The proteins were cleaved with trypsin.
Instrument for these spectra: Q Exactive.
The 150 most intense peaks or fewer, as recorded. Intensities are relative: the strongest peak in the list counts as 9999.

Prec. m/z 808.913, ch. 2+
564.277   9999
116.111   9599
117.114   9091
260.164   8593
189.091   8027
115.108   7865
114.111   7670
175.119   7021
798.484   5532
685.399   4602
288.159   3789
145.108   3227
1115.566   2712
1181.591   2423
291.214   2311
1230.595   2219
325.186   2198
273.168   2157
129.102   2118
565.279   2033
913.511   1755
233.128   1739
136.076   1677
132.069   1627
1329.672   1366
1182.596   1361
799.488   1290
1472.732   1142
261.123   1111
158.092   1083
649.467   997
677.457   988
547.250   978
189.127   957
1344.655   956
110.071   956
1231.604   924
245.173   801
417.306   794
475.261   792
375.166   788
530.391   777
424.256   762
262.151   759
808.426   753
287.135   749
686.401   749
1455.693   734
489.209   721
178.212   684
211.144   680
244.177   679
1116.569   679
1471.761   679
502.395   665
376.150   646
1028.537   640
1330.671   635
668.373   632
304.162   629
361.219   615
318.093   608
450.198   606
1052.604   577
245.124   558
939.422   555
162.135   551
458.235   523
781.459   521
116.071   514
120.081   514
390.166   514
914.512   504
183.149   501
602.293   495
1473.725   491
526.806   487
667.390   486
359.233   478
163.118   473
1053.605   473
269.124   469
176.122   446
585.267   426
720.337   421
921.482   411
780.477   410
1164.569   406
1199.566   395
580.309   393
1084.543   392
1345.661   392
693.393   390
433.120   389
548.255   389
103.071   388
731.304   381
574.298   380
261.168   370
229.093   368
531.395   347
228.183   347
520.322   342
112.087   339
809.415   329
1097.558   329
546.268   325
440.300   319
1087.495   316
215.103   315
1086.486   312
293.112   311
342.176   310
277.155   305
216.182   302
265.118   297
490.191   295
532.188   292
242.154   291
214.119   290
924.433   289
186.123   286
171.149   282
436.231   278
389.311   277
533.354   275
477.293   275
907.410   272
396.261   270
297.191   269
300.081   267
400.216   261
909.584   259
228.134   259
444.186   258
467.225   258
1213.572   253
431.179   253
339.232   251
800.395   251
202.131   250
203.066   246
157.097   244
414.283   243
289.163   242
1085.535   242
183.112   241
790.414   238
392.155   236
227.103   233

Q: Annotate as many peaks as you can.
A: 112.09 imm R-NH3; 114.11 reporter; 115.11 reporter; 116.11 reporter; 117.11 reporter; 136.08 imm Y; 145.11 cleaved tag; 158.09 y1-NH3; 175.12 y1; 176.12 y1 isotope; 245.17 a1; 273.17 b1; 287.14 y2-NH3; 304.16 y2; 400.22 y3-NH3; 436.23 b2; 580.31 y4; 693.39 y5; 790.41 y6-NH3; 800.40 parent-NH3 2+; 907.41 b6-NH3; 921.48 y7; 924.43 b6; 1084.54 y8; 1164.57 y9-NH3; 1181.59 y9; 1182.60 y9 isotope; 1344.66 y10; 1345.66 y10 isotope

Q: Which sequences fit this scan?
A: [iTRAQ4plex]-QYPYNNLYLER
Est. probability: 0.99

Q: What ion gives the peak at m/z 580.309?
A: It is y4 at m/z 580.309: the last 4 residues (YLER), charge 1+.

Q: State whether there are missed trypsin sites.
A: Count: 0.

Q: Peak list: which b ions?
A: b1, b2 and b6.